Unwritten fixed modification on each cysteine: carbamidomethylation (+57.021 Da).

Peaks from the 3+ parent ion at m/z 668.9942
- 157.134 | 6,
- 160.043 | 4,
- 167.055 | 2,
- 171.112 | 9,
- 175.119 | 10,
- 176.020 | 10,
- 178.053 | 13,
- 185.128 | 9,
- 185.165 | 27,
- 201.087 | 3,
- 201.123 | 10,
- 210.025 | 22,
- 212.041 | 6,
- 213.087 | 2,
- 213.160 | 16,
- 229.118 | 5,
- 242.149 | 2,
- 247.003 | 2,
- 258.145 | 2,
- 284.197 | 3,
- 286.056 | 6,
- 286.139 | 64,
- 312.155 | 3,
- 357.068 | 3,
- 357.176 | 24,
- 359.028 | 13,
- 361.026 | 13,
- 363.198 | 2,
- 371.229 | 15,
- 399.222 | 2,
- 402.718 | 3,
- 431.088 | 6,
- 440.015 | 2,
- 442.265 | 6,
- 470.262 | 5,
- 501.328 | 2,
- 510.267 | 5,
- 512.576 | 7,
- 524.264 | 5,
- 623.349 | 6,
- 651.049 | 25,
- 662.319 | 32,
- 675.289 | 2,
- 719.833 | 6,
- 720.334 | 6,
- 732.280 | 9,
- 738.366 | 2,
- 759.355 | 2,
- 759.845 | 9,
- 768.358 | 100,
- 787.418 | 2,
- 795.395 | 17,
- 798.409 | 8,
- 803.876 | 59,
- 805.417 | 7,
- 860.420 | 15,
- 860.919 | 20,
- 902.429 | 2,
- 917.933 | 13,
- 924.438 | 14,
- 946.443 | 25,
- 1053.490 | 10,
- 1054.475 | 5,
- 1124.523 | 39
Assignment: LGDIAPDFEQDSSEGRIR, confident, 99%
Precursor error: +3.0 ppm | Bonds covered: 11 of 17 | Organism: Pseudomonas aeruginosa
Fragment matches:
int(IA-CO): 157.13
b2: 171.11
y1: 175.12
int(IA): 185.13
int(DI-CO): 201.12
int(PD): 213.09
int(DI): 229.12
a3: 258.15
b3: 286.14
int(GDIA): 357.18
a4: 371.23
b4: 399.22
y7++: 402.72
a5: 442.27
b5: 470.26
y4: 501.33
y9++: 524.26
y11++: 662.32
y12++: 719.83
y12++ isotope: 720.33
int(PDFEQD): 732.28
y13-H2O++: 759.36
y13-NH3++: 759.85
y13++: 768.36
y14++: 803.88
y15++: 860.42
y15++ isotope: 860.92
y8-NH3: 902.43
y16++: 917.93
y17++: 946.44

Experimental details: organism=Pseudomonas aeruginosa PAO1. Recorded for this sample: strain: PAO1; material: cell lysate; medium: iron-starvation medium. The peptides come from proteins digested with trypsin. Instrument | Q Exactive.